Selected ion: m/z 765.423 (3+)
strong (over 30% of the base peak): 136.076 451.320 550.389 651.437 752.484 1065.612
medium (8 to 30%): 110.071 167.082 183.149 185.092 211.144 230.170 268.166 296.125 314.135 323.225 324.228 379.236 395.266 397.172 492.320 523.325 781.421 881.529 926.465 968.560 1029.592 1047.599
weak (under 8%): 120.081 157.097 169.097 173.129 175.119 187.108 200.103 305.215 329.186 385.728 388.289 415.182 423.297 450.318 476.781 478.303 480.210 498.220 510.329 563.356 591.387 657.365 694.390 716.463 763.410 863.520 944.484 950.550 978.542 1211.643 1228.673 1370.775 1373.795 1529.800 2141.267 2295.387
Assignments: 136.076 imm(Y) | 157.097 internal-PS-CO | 167.082 internal-PS-H2O | 169.097 b2-H2O | 183.149 internal-PL-CO | 185.092 internal-PS | 187.108 b2 | 200.103 internal-AQ | 211.144 internal-PL | 268.166 b3-H2O | 296.125 internal-PSE-H2O | 305.215 whole tag | 314.135 internal-PSE | 324.228 internal-PLI | 395.266 internal-PLIA | 415.182 internal-PSET | 423.297 internal-VPLI | 451.320 y1 | 478.303 b5-H2O | 523.325 internal-PLIAQ | 550.389 y2 | 591.387 b6-H2O | 651.437 y3 | 752.484 y4 | 863.520 y5-H2O | 881.529 y5 | 950.550 y6-H2O | 968.560 y6 | 1047.599 y7-H2O | 1065.612 y7 | 1211.643 b12-H2O | 1228.673 y8
Proposed peptides:
1. VSVPLIAQGNSYPSETTVK(tmtpro): 99%
Mods: a TMTpro tag on K19
Chemical formula: C96[13C]7H169N23[15N]2O33
Calculated mass: 2293.2490 Da
Intensity explained: 73%
Bond coverage: 9 of 18
Source protein: Laminin subunit gamma-1 (Lamc1, F1MAA7)
Protein positions: 602-620
Taxon: Rattus norvegicus
Measured neutral mass: 2293.247 Da

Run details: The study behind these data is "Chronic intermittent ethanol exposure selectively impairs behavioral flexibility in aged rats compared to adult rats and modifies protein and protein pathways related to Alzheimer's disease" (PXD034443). Organism: Rattus norvegicus. Experimental condition: material: hippocampus; time: young adult (8 weeks old at start); tmt mix: ethanol gavage and water gavage rats; fraction: 1. The digestion used trypsin. The data come from Q Exactive HF.